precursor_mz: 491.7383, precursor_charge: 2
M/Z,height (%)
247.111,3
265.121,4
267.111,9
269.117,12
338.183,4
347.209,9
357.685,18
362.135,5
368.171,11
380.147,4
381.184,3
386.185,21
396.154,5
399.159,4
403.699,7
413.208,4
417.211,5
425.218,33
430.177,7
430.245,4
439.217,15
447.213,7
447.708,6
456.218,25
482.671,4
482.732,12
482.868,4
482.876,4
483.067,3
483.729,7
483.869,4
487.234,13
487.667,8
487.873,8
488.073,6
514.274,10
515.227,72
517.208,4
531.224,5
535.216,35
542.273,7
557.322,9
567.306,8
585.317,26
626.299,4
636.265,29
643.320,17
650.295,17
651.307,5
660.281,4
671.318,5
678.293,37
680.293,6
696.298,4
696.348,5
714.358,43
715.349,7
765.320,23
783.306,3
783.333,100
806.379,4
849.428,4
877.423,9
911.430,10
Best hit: AKFTHEYS [secure, 99%]
PTMs: none
Calculated monoisotopic mass: 981.4556 Da
Cleavages seen: 7 of 7
Source protein: Alanine aminotransferase 1 (Gpt, Q8QZR5)
Position in protein: 489-496
Observed mass: 981.462 Da
Order taken from the database: none
Matched peaks: 267.111 is internal HE, 269.117 is y(2), 347.209 is b(3), 357.685 is b(6)^2, 368.171 is internal FTH-H2O, 380.147 is y(3)-H2O, 386.185 is internal FTH, 430.177 is internal HEY, 430.245 is b(4)-H2O, 439.217 is b(7)^2, 447.213 is y(7)-H2O^2, 447.708 is y(7)-NH3^2, 456.218 is y(7)^2, 482.732 is prec-H2O^2, 515.227 is internal FTHE, 517.208 is y(4)-H2O, 531.224 is internal THEY, 535.216 is y(4), 557.322 is a(5), 567.306 is b(5)-H2O, 585.317 is b(5), 636.265 is y(5), 696.348 is b(6)-H2O, 714.358 is b(6), 765.320 is y(6)-H2O, 783.333 is y(6), 849.428 is a(7), 877.423 is b(7), 911.430 is y(7)

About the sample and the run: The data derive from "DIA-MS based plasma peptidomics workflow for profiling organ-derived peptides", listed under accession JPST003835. Sample species: Mus musculus. Experimental condition: material: liver; extract: endogenous peptide extract. There was no protease digestion in this experiment. Analysis was carried out on timsTOF HT.